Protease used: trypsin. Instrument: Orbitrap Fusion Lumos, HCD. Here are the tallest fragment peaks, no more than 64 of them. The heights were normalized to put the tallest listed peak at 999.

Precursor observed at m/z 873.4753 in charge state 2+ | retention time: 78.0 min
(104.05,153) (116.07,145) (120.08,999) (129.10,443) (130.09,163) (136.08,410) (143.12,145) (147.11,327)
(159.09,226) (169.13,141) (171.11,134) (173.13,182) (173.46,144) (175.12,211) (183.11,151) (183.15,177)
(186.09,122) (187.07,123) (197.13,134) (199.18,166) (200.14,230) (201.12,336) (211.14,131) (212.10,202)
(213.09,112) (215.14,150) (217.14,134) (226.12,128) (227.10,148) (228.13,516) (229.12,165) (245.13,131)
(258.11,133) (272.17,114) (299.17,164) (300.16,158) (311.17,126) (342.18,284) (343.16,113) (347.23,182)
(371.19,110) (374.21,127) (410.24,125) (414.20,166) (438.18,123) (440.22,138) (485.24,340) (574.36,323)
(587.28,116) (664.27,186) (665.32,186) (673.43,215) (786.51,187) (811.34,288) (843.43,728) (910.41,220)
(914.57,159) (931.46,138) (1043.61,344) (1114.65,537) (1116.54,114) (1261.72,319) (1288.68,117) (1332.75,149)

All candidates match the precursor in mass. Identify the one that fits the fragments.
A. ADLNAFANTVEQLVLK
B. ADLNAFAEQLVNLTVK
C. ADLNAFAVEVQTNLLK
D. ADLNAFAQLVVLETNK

Candidate B: ADLNAFAEQLVNLTVK.

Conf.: 99%
Matched peaks: 120.08 = immonium F | 129.10 = y1-H2O | 130.09 = y1-NH3 | 147.11 = y1 | 187.07 = b2 | 299.17 = int. LNA | 300.16 = b3 | 343.16 = int. DLN | 347.23 = y3 | 371.19 = int. EQL | 414.20 = b4 | 485.24 = b5 | 574.36 = y5 | 673.43 = y6 | 786.51 = y7 | 914.57 = y8 | 1043.61 = y9 | 1114.65 = y10 | 1261.72 = y11 | 1332.75 = y12